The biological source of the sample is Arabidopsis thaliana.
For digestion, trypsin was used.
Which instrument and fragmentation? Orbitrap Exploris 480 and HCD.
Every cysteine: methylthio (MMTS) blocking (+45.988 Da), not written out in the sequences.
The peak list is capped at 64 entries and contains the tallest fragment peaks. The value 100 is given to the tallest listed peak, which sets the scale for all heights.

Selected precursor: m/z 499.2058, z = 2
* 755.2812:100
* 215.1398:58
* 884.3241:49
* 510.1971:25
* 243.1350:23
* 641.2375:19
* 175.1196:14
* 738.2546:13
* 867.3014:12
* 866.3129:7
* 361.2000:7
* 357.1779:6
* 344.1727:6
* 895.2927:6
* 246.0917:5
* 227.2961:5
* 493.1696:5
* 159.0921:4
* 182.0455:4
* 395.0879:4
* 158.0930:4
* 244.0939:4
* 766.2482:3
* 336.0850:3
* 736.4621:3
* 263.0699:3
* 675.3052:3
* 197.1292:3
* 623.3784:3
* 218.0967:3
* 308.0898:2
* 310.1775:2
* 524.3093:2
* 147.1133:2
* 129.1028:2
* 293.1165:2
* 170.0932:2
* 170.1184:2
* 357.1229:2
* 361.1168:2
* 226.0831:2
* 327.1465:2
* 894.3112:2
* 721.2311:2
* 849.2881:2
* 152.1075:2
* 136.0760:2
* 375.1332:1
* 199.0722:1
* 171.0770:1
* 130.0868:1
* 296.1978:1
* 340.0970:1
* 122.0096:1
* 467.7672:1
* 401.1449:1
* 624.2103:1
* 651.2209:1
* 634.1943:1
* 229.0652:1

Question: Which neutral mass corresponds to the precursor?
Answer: Take the m/z, subtract 1.00728, multiply what remains by 2, and you get 996.397 Da.

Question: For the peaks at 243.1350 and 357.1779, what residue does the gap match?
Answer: Taking the difference yields 114.0429, in agreement with asparagine (N), residue mass 114.0429.

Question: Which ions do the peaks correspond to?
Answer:
* 175.1196 = y1
* 361.2000 = y2
* 510.1971 = y3
* 641.2375 = y4
* 755.2812 = y5
* 884.3241 = y6
* 243.1350 = b2
* 357.1779 = b3
* 158.0930 = y1-NH3
* 344.1727 = y2-NH3
* 493.1696 = y3-NH3
* 624.2103 = y4-NH3
* 738.2546 = y5-NH3
* 866.3129 = y6-H2O
* 867.3014 = y6-NH3
* 215.1398 = a2
* 218.0967 = internal NM-CO
* 226.0831 = internal EN-H2O
* 244.0939 = internal EN
* 246.0917 = internal NM
* 308.0898 = internal CW-CO
* 336.0850 = internal CW
* 357.1229 = internal ENM-H2O
* 375.1332 = internal ENM
* 395.0879 = internal NMC
* 159.0921 = immonium W

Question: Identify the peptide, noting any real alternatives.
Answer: LENMCWR
Chance of being right: 99%
Lower-ranked matches: none found

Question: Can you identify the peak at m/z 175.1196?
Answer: m/z 175.1196 is labelled y1, which refers to the last residue (R), charge 1+.